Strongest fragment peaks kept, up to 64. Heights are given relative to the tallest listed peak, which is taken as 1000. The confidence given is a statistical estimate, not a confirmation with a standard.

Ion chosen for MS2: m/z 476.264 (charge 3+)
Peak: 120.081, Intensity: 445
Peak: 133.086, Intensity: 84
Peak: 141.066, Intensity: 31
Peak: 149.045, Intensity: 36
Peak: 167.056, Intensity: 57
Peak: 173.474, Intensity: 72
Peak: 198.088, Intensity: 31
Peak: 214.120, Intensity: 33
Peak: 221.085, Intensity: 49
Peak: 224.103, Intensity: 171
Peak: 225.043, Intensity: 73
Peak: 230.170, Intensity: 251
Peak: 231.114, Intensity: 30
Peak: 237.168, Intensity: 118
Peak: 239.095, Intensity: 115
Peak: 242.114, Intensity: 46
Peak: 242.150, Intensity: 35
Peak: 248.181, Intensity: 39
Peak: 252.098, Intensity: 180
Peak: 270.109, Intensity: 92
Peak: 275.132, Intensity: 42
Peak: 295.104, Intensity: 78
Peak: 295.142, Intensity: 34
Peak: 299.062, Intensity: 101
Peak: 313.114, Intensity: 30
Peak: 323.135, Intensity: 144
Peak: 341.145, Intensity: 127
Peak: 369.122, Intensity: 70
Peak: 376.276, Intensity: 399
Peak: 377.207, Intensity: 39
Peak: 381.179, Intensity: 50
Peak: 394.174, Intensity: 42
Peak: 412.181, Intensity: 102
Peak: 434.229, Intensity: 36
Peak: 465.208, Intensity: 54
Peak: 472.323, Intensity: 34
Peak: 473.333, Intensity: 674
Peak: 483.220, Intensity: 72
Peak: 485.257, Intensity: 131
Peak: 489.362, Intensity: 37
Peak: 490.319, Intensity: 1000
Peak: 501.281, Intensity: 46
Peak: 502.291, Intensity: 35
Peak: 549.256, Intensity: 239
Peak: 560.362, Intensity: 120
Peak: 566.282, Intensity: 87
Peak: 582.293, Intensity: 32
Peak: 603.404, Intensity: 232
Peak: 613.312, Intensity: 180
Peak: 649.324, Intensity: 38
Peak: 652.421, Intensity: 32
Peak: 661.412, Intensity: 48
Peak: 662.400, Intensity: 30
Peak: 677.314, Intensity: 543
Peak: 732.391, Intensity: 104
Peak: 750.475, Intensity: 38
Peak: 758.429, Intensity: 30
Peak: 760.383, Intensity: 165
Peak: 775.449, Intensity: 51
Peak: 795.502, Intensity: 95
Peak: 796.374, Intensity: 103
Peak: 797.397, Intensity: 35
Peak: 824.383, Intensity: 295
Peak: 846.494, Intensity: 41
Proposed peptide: [+229.1629]-M[+15.9949]GDQFINK[+229.1629]
Estimated confidence: very strong
Share of listed intensity explained: 51%
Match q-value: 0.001
Order not fixed by the main ion series: none
Assigned peaks: 120.081 imm. F, 230.170 intact tag, 376.276 y1, 377.207 b1, 434.229 b2, 485.257 b3-CH4SO, 490.319 y2, 549.256 b3, 603.404 y3, 613.312 b4-CH4SO, 649.324 a4, 677.314 b4, 750.475 y4, 760.383 b5-CH4SO, 824.383 b5

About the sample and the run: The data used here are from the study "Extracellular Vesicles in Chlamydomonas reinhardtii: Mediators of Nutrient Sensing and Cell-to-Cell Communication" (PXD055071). The specimen is from Chlamydomonas reinhardtii. The sample: material: extracellular vesicles from culture medium. Digestion enzyme: trypsin. Instrument used: Orbitrap Fusion. Fragmentation used: HCD.